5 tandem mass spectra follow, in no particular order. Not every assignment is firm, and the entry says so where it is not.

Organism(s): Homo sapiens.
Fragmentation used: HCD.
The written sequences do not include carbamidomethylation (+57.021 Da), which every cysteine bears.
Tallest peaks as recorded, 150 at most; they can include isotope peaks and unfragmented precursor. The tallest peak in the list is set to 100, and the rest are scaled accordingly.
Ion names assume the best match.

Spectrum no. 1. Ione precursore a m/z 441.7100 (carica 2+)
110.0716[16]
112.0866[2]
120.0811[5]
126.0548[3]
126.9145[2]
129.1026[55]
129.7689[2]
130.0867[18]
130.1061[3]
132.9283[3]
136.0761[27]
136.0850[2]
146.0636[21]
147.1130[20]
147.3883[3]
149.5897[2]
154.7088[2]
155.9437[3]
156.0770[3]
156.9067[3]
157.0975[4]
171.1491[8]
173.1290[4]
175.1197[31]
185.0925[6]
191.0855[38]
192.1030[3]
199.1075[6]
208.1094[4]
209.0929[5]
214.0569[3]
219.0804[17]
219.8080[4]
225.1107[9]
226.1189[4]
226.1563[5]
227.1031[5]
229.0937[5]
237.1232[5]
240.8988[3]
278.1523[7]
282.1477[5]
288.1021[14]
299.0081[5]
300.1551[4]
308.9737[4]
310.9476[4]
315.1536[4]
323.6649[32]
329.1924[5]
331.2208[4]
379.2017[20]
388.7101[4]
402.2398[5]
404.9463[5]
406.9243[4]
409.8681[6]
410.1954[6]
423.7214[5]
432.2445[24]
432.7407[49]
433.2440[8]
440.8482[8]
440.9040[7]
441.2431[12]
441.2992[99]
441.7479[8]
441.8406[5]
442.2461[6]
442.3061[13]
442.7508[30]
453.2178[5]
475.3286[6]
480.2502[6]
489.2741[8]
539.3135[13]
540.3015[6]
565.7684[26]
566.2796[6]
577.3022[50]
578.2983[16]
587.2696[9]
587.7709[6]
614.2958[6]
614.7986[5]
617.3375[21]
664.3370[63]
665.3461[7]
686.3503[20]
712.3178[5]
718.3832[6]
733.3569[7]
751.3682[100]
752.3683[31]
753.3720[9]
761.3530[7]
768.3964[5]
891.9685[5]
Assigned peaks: y1 +K (147.1130); y2 +M (278.1523); y3 +T (379.2017); y4 +T (480.2502); y5 +P (577.3022); y6 +S (664.3370); y7 +S (751.3682); b2 +MS (219.0804); y1-H2O (129.1026); y1-NH3 (130.0867); y6-H2O^2 (323.6649); y7-H2O (733.3569); b3-H2O (288.1021); a2 (191.0855); internal-SP-CO (157.0975); internal-SP (185.0925); internal-PT (199.1075); internal-PTT-H2O (282.1477); internal-PTT (300.1551); y1-H2O 13C (130.1061); y6 13C (665.3461); y7 13C (752.3683); y7 13C2 (753.3720)
Possible sequences:
- MSSPTTMK: 0.99
Error: +7.7 ppm
Species: Homo sapiens

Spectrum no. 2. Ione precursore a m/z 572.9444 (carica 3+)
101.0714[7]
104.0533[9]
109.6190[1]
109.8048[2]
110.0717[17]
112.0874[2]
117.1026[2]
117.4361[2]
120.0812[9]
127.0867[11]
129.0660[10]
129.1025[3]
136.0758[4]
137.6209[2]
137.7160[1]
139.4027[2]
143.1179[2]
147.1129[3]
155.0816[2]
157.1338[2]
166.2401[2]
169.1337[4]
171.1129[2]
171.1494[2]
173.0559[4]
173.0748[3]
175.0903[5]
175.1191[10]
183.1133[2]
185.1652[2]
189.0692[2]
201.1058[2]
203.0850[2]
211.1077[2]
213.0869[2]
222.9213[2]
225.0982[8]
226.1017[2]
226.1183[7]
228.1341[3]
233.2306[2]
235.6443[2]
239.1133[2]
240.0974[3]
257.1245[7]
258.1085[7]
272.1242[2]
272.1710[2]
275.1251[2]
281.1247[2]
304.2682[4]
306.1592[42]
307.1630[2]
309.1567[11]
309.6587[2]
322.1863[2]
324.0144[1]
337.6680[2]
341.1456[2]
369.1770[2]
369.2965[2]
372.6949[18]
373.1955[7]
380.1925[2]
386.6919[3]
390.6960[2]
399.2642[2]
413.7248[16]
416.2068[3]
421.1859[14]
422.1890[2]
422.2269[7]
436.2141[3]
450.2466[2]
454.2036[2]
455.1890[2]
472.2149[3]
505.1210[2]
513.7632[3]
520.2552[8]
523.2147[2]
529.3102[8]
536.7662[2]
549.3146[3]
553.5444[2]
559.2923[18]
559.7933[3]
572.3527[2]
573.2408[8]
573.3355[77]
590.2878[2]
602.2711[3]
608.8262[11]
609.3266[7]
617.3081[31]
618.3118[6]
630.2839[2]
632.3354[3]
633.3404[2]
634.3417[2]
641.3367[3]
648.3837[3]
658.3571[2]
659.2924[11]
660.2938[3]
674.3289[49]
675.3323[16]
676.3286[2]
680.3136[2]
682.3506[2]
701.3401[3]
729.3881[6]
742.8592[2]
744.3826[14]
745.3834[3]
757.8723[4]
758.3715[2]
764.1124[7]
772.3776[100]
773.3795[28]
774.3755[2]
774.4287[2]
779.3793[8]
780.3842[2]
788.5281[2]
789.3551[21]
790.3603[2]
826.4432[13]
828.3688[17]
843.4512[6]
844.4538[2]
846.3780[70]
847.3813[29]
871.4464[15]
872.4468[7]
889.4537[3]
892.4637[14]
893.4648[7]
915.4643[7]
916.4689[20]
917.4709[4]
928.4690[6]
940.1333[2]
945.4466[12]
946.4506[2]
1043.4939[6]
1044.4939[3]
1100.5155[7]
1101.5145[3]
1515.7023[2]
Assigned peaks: y1 +R (175.1191); y2 +M (306.1592); y3 +D (421.1859); y4 +V (520.2552); y5 +P (617.3081); y5^2 (309.1567); y6 +G (674.3289); y6^2 (337.6680); y7 +D (789.3551); y8 +G (846.3780); y9 +V (945.4466); y15^2 (757.8723); b2 +AM (203.0850); b4 +GR (416.2068); b6 +GE (602.2711); b7 +G (659.2924); b8 +L (772.3776); b8^2 (386.6919); b9 +V (871.4464); b10 +G (928.4690); b11 +D (1043.4939); b12 +G (1100.5155); y8-H2O (828.3688); b13-H2O^2 (590.2878); a2 (175.0903); a8 (744.3826); a9 (843.4512); internal-GP-CO (127.0867); internal-GL-CO (143.1179); internal-GP (155.0816); internal-GL (171.1129); internal-GD (173.0559); internal-MG (189.0692); internal-VGD (272.1242); internal-DGPV (369.1770); M immonium (104.0533); R-NH3 immonium (112.0874); y2 13C (307.1630); y5^2 13C (309.6587); y3 13C (422.1890); y5 13C (618.3118); b7 13C (660.2938); y6 13C (675.3323); a8 13C (745.3834); y15^2 13C (758.3715); b8 13C (773.3795); y7 13C (790.3603); a9 13C (844.4538); y8 13C (847.3813); b9 13C (872.4468); y9 13C (946.4506); b11 13C (1044.4939); b12 13C (1101.5145)
Possible sequences:
- AMGRGEGLVGDGPVDMR: 0.99
Error: +1.8 ppm
Species: Homo sapiens

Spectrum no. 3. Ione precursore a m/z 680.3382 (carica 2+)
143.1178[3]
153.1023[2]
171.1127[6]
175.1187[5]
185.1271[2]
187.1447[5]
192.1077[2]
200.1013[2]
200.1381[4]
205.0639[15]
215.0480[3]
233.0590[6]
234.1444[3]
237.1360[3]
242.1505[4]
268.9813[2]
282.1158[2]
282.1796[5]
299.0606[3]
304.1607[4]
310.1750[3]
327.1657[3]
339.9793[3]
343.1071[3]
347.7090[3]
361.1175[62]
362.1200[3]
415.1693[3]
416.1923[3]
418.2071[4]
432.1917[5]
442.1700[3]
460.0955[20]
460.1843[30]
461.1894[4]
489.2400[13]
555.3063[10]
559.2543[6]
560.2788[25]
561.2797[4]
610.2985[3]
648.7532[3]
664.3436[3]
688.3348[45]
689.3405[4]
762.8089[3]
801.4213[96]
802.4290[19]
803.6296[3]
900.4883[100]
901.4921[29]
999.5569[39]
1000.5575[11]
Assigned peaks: y1 +R (175.1187); y2 +E (304.1607); y3 +N (418.2071); y4 +A (489.2400); y5 +A (560.2788); y6 +Q (688.3348); y7 +L (801.4213); y8 +V (900.4883); y9 +V (999.5569); b3 +CAQ[Deamidated] (361.1175); b4 +V (460.1843); b5 +V (559.2543); b3-H2O (343.1071); b4-H2O (442.1700); a4 (432.1917); internal-QA (200.1013); internal-LQ (242.1505); b3 13C (362.1200); b4 13C (461.1894); y5 13C (561.2797); y6 13C (689.3405); y7 13C (802.4290); y8 13C (901.4921); y9 13C (1000.5575)
Possible sequences:
- CAQ[Deamidated]VVLQAANER: 0.99
Error: +0.4 ppm
Species: Homo sapiens

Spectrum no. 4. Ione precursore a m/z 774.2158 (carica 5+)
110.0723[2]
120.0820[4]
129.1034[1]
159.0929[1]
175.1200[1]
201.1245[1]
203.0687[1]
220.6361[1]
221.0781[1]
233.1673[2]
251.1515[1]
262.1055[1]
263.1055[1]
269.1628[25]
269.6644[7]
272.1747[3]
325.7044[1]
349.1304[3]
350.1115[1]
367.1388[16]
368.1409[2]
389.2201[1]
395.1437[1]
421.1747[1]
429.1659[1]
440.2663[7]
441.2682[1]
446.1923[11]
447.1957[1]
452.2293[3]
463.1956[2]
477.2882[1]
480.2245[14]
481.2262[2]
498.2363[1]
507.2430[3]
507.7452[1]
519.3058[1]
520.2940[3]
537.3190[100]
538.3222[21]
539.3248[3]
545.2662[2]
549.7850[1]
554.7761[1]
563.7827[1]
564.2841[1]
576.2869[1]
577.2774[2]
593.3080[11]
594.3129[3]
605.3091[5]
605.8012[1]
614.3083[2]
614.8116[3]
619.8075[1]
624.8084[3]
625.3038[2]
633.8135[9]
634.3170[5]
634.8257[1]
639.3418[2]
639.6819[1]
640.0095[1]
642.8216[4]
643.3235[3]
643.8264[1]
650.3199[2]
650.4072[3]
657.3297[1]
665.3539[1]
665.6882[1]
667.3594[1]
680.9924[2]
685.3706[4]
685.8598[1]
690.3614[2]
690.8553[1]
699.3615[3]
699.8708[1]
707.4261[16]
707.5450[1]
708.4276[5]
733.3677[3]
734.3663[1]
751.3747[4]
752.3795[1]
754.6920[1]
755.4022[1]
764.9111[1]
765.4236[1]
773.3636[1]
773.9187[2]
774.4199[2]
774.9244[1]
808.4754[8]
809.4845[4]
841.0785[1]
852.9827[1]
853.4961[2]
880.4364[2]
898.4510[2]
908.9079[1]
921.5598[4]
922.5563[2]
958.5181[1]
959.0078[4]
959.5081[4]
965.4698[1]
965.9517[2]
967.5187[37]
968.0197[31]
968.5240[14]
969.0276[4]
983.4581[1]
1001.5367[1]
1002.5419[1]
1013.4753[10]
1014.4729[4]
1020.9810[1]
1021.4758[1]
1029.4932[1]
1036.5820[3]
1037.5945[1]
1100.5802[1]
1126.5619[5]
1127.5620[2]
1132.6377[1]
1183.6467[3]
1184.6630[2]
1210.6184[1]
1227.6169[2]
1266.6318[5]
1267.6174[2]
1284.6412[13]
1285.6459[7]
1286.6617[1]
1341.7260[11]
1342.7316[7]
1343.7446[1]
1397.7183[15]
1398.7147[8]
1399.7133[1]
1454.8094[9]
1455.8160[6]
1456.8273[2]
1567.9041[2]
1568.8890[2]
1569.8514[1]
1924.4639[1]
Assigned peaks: y1 +R (175.1200); y2 +P (272.1747); y4 +PA (440.2663); y4^2 (220.6361); y5 +P (537.3190); y5^2 (269.1628); y6 +I (650.4072); y6^2 (325.7044); y7 +G (707.4261); y8 +T (808.4754); y9 +L (921.5598); y10 +D (1036.5820); y11 +F (1183.6467); y24^2 (1341.7260); y5-NH3 (520.2940); b22-NH3^2 (1227.6169); parent^4 (967.5187); internal-FD (263.1055); F immonium (120.0820); y5^2 13C (269.6644); y4 13C (441.2682); y5 13C (538.3222); y5 13C2 (539.3248); y7 13C (708.4276); y8 13C (809.4845); y9 13C (922.5563); y10 13C (1037.5945)
Possible sequences:
- Q[Deamidated]PGVLIQVYEGERAMTKDNNLLGRFDLTGIPPAPR: 0.35
- QPGVLIQ[Deamidated]VYEGERAMTKDNNLLGRFDLTGIPPAPR: 0.30
- QPGVLIQVYEGERAMTKDN[Deamidated]NLLGRFDLTGIPPAPR: 0.10
- QPGVLIQVYEGERAMTKDNN[Deamidated]LLGRFDLTGIPPAPR: 0.10
Localization is not certain.
Species: Homo sapiens

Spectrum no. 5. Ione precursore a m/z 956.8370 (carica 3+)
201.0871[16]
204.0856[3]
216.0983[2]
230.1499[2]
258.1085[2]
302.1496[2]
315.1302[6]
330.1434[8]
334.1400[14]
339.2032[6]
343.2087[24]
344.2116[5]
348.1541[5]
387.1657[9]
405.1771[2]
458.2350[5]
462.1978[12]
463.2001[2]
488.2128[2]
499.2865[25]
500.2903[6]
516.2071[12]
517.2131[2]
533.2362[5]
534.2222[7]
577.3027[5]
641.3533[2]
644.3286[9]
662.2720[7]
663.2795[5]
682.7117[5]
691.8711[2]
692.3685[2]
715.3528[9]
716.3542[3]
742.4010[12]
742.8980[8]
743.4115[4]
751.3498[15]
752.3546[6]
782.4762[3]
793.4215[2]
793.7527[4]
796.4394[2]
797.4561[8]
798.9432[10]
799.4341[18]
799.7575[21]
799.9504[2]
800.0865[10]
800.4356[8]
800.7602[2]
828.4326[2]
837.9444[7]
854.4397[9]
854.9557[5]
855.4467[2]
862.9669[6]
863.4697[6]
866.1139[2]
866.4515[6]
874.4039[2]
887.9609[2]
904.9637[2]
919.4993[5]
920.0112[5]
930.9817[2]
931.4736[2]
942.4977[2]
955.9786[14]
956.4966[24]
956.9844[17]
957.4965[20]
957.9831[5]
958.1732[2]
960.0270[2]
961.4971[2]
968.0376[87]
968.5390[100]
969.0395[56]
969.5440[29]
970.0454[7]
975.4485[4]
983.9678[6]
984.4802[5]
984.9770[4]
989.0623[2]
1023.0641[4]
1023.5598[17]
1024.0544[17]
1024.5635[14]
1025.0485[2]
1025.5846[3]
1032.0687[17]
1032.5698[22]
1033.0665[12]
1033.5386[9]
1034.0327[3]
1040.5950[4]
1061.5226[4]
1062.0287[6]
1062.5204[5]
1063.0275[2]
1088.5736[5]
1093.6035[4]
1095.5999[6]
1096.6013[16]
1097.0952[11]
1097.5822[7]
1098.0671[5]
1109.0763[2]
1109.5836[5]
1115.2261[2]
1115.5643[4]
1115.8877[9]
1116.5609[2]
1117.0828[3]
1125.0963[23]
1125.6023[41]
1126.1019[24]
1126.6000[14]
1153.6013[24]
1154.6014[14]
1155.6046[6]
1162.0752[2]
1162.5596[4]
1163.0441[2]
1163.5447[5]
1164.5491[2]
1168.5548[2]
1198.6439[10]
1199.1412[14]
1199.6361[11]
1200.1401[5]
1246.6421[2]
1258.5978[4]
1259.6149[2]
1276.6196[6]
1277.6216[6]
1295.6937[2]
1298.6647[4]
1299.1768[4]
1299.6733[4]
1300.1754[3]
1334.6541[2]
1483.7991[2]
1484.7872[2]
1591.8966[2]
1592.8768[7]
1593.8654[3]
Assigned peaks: y3 +PAR (343.2087); y4 +D (458.2350); y6 +AW (715.3528); y7 +L (828.4326); y10 +PDL (1153.6013); y10^2 (577.3027); y11^2 +K (641.3533); y12^2 +T (691.8711); y13 +T (1483.7991); y13^2 (742.4010); y14^2 +L (798.9432); y15^2 +Q (862.9669); y16^2 +L (919.4993); y17^2 +P (968.0376); y18^2 +Q (1032.0687); y19^2 +E (1096.6013); y20^2 +G (1125.0963); y21^2 +F (1198.6439); y23^2 +EA (1298.6647); y23^3 (866.1139); y15-NH3^2 (854.4397); y18-H2O^2 (1023.0641); y18-NH3^2 (1023.5598); internal-EA (201.0871); internal-TK (230.1499); internal-EQ (258.1085); internal-GEQ (315.1302); internal-EAF-H2O (330.1434); internal-FGE (334.1400); internal-QPL (339.2032); internal-EAF (348.1541); internal-EAFG (405.1771); internal-FGEQ (462.1978); y3 13C (344.2116); internal-FGEQ 13C (463.2001); y12^2 13C (692.3685); y6 13C (716.3542); y13^2 13C (742.8980); y15^2 13C (863.4697); y23^3 13C (866.4515); y17^2 13C (968.5390); y17^2 13C2 (969.0395); y17^2 13C3 (969.5440); y18-NH3^2 13C (1024.0544); y18-NH3^2 13C2 (1024.5635); y18^2 13C (1032.5698); y18^2 13C2 (1033.0665); y19^2 13C (1097.0952); y20^2 13C (1125.6023); y20^2 13C2 (1126.1019); y20^2 13C3 (1126.6000); y10 13C (1154.6014); y10 13C2 (1155.6046); y21^2 13C (1199.1412); y21^2 13C2 (1199.6361); y21^2 13C3 (1200.1401); y23^2 13C (1299.1768); y23^2 13C2 (1299.6733); y23^2 13C3 (1300.1754)
Possible sequences:
- [Carbamyl]-TKEAFGEQPLQLTTKPDLLAWDPAR: 0.99
Error: +2.6 ppm
Species: Homo sapiens